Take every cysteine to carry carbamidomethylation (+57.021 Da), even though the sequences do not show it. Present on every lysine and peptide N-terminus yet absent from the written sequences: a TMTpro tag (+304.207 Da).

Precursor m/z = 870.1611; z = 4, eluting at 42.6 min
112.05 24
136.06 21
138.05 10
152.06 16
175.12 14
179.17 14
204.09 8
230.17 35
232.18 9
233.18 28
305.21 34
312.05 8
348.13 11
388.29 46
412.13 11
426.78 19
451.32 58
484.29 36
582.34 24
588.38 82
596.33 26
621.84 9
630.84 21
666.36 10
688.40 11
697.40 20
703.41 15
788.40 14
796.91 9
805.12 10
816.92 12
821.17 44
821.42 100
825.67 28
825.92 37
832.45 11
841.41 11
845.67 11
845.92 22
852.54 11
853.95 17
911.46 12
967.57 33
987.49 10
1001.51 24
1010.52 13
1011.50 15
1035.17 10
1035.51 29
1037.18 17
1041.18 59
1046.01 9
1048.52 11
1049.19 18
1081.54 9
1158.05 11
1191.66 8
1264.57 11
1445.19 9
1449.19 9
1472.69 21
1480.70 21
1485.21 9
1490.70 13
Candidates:
1. KDDSHS[+79.9663]AEDS[+79.9663]EDEKEDHK (0.99)
Elemental formula: C114[13C]28H227N29[15N]8O58P2
Calculated mass: 3476.6128 Da
Mass error: +0.7 ppm
Bonds covered: 8 of 17
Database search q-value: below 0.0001
Source protein: Nuclear ubiquitous casein and cyclin-dependent kinase substrate 1 (NUCKS1, Q9H1E3)
Protein positions: 70-87
Protein's organism: Homo sapiens
Precursor neutral mass: 3476.615 Da
Fragment annotation: 451.32: y(1), 588.38: y(2), 703.41: y(3), 832.45: y(4), 697.40: y(6)^2+, 852.54: b(2), 426.78: b(2)^2+, 967.57: b(3), 484.29: b(3)^2+, 1191.66: b(5), 596.33: b(5)^2+, 688.40: y(6)-18^2+, 853.95: y(9)-98^2+, 911.46: y(10)-98^2+, 1011.50: y(12)-98^2+, 630.84: b(6)-98^2+, 666.36: b(7)-98^2+, 788.40: b(9)-98^2+, 845.67: prec-98^4+, 305.21: intact tag, 845.92: prec-98^4+ isotope

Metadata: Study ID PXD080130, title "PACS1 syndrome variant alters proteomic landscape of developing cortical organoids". Sample organism: Homo sapiens. Recorded for this sample: material: cortical organoids. Digest: trypsin. Fragment spectra were generated by HCD and measured on Orbitrap Fusion Lumos.